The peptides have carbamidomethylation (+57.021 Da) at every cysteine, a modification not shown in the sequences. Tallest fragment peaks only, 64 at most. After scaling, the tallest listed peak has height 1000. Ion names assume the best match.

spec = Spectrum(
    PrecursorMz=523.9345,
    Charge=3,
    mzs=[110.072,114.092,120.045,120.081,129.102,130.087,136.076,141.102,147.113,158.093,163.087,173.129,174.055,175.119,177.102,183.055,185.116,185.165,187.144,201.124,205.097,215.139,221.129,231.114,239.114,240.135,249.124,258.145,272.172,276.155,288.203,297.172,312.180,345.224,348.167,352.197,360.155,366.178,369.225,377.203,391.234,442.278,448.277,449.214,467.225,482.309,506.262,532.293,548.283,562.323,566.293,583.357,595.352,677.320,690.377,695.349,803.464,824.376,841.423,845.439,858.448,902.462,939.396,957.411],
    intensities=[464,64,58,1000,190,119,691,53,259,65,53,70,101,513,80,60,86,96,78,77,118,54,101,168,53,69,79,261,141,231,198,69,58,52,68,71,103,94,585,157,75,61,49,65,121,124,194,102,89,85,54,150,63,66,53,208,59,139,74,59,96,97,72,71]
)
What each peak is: 136.076 immonium Y, 369.225 y3, 175.119 y1, 110.072 immonium H, 583.357 y5, 272.172 y2, 824.376 b7, 482.309 y4, 467.225 b4, 366.178 b3, 548.283 b5-H2O, 185.116 y3++, 187.144 TI-CO internal, 201.124 a2, 352.197 y3-NH3, 677.320 b6-H2O, 158.093 y1-NH3, 449.214 b4-H2O, 215.139 TI internal, 566.293 b5, 239.114 HT internal
Match: DLHTVEEYTIPPR [99%]
Precursor error: -1.1 ppm; Intensity explained: 41%; Backbone bonds with an ion: 9 of 12; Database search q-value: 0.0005; Observed mass: 1568.782 Da

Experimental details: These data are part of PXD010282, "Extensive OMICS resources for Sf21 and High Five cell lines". Species in the dataset: Spodoptera frugiperda and Trichoplusia ni. The sample: strain: Sf21; material: cells; extract: tryptic peptides, high pH reversed-phase prefractionated; method: MaxQuant Andromeda peak list, HCD FTMS. For digestion, trypsin was used. Peaks come from MaxQuant's processed lists, in which most multiply charged fragments are given as 1+.